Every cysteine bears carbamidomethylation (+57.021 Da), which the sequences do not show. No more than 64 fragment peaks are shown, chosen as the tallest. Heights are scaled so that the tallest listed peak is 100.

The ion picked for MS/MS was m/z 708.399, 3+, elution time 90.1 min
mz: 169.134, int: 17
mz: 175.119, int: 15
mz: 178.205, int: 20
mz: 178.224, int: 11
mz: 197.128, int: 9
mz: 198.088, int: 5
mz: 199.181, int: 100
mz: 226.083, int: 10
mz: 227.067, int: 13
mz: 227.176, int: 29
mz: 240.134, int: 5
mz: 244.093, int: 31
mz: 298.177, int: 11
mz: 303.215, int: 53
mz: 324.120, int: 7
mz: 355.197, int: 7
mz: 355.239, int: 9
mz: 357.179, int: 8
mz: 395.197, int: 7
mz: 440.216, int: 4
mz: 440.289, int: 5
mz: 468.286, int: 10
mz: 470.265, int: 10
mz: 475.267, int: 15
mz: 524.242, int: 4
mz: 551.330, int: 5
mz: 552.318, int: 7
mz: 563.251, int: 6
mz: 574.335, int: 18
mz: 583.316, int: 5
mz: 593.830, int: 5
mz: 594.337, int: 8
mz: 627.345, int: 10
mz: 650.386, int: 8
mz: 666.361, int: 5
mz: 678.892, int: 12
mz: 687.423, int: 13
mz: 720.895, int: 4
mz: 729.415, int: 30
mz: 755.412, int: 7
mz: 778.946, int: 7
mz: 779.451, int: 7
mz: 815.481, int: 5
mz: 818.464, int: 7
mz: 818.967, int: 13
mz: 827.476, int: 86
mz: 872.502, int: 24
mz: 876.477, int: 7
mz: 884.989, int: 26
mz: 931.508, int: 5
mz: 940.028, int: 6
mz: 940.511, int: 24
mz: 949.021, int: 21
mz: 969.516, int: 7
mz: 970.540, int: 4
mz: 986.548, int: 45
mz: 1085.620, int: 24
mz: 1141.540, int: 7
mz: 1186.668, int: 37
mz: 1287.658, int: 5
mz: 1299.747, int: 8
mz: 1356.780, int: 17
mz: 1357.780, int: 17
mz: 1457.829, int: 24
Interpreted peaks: y1 +R = 175.119, y2 +K = 303.215, y4 +GD = 475.267, y5 +V = 574.335, y6 +I = 687.423, y7 +Q = 815.481, y8 +G = 872.502, y9 +N = 986.548, y10 +V = 1085.620, y11 +T = 1186.668, y11 2+ = 593.830, y12 +L = 1299.747, y12 2+ = 650.386, y13 +G = 1356.780, y13 2+ = 678.892, y14 +T = 1457.829, y14 2+ = 729.415, y15 2+ +V = 778.946, y16 2+ +P = 827.476, y17 2+ +D = 884.989, y18 2+ +Q = 949.021, b2 +LI = 227.176, b3 +Q = 355.239, b4 +D = 470.265, y9-NH3 = 969.516, y14-NH3 2+ = 720.895, y16-H2O 2+ = 818.464, y16-NH3 2+ = 818.967, y17-NH3 2+ = 876.477, y18-NH3 2+ = 940.511, a2 = 199.181, internal-PV-CO = 169.134, internal-PV = 197.128, internal-QD = 244.093, internal-PVT = 298.177, internal-IQD = 357.179, internal-QDPV = 440.216, internal-PVTGL = 468.286, y15 2+ isotope = 779.451, y13 isotope = 1357.780
Proposed peptides:
#1 LIQDPVTGLTVNGQIVGDKR (prob. 0.99)
Chemical formula: C92H159N27O30
Theoretical neutral mass: 2122.1746 Da
Matched intensity: 83%
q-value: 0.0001
Precursor neutral mass: 2122.175 Da

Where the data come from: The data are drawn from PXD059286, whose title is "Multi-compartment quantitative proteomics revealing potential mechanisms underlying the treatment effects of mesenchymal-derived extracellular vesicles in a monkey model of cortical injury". This one is from Macaca mulatta. Recorded for this sample: material: depleted plasma; health: cortical injury of primary motor cortex; time: 14 days after injury (before second infusion). The digest was prepared with trypsin. Fragment spectra were generated by HCD and measured on Orbitrap Fusion Lumos.